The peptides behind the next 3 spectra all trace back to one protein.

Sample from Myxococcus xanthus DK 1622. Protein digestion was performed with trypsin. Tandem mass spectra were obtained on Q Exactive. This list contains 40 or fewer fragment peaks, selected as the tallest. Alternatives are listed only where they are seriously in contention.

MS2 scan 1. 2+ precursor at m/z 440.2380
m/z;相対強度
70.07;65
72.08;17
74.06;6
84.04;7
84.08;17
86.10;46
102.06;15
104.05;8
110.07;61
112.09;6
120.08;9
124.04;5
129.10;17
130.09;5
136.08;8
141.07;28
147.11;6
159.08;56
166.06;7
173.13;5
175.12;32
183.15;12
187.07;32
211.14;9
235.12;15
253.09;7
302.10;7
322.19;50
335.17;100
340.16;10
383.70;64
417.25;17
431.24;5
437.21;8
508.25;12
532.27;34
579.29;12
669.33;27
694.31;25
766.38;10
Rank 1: LPHDLER - confident, 99%
Interpreted peaks:
175.12  y1
417.25  y3
532.27  y4
669.33  y5
335.17  y5^2+
766.38  y6
383.70  y6^2+
211.14  b2
183.15  a2
431.24  precursor-18^2+
235.12  int(PH)
253.09  int(HD)
70.07  immonium P
84.04  immonium E-18
86.10  immonium L/I
102.06  immonium E
110.07  immonium H
112.09  immonium R-17

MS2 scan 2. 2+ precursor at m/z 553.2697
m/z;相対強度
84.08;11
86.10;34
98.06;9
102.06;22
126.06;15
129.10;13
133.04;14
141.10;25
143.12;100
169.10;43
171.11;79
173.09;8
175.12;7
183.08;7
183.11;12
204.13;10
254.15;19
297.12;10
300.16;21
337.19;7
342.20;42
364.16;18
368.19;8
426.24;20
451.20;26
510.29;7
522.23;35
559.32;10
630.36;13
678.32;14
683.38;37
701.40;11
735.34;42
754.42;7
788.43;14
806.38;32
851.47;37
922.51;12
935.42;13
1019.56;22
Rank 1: GLEAGGVASC[Carbamidomethyl]GK - confident, 99%
Interpreted peaks:
204.13  y2
364.16  y3
451.20  y4
522.23  y5
678.32  y7
735.34  y8
806.38  y9
935.42  y10
171.11  b2
300.16  b3
129.10  y1-18
143.12  a2
84.08  immonium K-17
86.10  immonium L/I
102.06  immonium E
133.04  immonium C(cam)

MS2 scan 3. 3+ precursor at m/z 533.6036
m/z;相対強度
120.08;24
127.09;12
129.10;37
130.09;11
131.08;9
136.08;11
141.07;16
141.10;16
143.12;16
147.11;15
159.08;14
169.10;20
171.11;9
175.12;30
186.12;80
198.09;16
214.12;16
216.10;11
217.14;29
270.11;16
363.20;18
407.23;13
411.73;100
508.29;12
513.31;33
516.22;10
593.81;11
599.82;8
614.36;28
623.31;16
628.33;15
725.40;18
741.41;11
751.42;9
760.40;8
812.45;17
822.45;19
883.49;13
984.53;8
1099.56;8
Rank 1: NVGSAADTAALC[Carbamidomethyl]HALK - confident, 99%
Interpreted peaks:
147.11  y1
628.33  y5
741.41  y6
812.45  y7
883.49  y8
984.53  y9
1099.56  y10
214.12  b2
129.10  y1-18
130.09  y1-17
186.12  a2
198.09  int(GSA-18)
216.10  int(GSA)

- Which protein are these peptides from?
  Glycosyl hyrolase, family 3 (MXAN_6621, Q1CXY4).

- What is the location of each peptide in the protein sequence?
  NVGSAADTAALCHALK (45-60), GLEAGGVASCGK (161-172), LPHDLER (191-197).

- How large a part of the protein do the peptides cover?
  35 of its 369 residues (9%).